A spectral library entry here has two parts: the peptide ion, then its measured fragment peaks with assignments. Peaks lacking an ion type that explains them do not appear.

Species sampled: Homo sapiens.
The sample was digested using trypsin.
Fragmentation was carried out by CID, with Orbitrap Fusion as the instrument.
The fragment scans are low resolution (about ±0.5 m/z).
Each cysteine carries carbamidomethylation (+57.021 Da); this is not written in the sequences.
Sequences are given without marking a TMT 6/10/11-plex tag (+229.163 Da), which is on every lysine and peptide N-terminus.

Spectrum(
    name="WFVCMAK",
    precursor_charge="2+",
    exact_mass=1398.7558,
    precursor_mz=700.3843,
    masses=np.array([376.30,388.16,416.25,447.26,563.29,578.42,662.41,691.63,738.43,822.52,837.59,984.65]),
    heights=np.array([0.93,0.30,0.67,0.37,0.85,0.38,0.68,0.91,0.98,0.38,0.88,1.00]),
    ion=["y1+","a1+","b1+","y2+","b2+","y3+","b3+","p-H2O++","y4+","b4+","y5+","y6+"]
)
How sure: 99%

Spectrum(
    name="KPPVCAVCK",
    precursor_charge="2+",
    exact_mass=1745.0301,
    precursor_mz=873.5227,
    masses=np.array([376.20,536.12,559.41,587.44,635.18,684.63,1062.63,1159.70,1160.59,1210.81]),
    heights=np.array([0.05,0.07,0.09,0.63,0.05,0.03,0.04,1.00,0.05,0.03]),
    ion=["y1+","y2+","a1+","b1+","y3+","b2+","y7+","y8+","y8+ 13C","b7+"]
)
How sure: 95%

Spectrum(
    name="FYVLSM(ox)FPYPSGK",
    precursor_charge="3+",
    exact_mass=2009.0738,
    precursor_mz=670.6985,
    masses=np.array([309.17,376.27,433.28,439.26,484.89,512.91,520.33,567.23,615.99,617.35,618.47,664.63,697.43,735.78,746.07,877.50,986.45,1133.67,1134.62,1393.80]),
    heights=np.array([0.43,0.22,0.17,0.48,0.23,0.28,0.11,0.43,0.34,0.50,0.16,1.00,0.69,0.16,0.10,0.34,0.14,0.57,0.15,0.30]),
    ion=["y4++","y1+","y2+","y6++","b6-H2O++","y7++","y3+","b7++","b8++","y4+","y4+ 13C","p-H2O+++","b9++","y11++","b10++","y6+","b6+","b7+","b7+ 13C","b9+"]
)
How sure: 99%